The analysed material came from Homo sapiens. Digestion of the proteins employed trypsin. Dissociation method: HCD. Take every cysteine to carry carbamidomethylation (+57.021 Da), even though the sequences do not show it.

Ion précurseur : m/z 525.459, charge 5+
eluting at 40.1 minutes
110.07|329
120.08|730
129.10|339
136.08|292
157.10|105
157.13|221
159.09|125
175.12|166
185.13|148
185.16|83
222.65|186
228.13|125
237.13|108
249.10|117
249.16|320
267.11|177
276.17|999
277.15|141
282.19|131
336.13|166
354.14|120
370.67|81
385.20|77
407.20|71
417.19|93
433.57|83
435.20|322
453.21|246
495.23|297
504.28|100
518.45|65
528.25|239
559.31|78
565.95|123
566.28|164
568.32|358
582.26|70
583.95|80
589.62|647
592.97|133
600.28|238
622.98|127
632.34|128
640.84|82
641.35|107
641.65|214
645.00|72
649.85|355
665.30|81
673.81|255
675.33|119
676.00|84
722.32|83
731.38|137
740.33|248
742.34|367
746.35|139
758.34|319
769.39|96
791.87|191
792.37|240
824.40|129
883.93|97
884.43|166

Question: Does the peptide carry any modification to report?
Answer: No reportable modification.

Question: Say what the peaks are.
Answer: 110.07 -> imm. H, 120.08 -> imm. F, 129.10 -> int GV-28, 157.10 -> int GV, 157.13 -> int AI-28, 175.12 -> y1, 185.13 -> int AI, 228.13 -> int GVA, 237.13 -> int VH, 249.10 -> b2-18, 267.11 -> b2, 276.17 -> y2, 336.13 -> b3-18, 354.14 -> b3, 370.67 -> b7-18^2, 385.20 -> y6^2, 435.20 -> b4-18, 453.21 -> b4, 495.23 -> y12^3, 504.28 -> y4, 528.25 -> y13^3, 565.95 -> y14^3, 566.28 -> y14^3 13C, 582.26 -> b5-18, 589.62 -> y15^3, 600.28 -> b5, 632.34 -> y5, 641.65 -> y17^3, 665.30 -> y11-17^2, 673.81 -> y11^2, 675.33 -> y18^3, 740.33 -> b7-18, 742.34 -> y12^2, 758.34 -> b7, 769.39 -> y6, 791.87 -> y13^2, 792.37 -> y13^2 13C, 883.93 -> y15^2, 884.43 -> y15^2 13C

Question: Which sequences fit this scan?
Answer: EHSVFTGVAIVHCSSKDHQLDTR
Assignment confidence: high
Next best: none

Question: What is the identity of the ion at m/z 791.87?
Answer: The signal at m/z 791.87 corresponds to y13^2, namely the last 13 residues (VHCSSKDHQLDTR), charge 2+.

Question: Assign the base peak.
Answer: That peak, m/z 276.17, is y2: the last 2 residues (TR), charge 1+.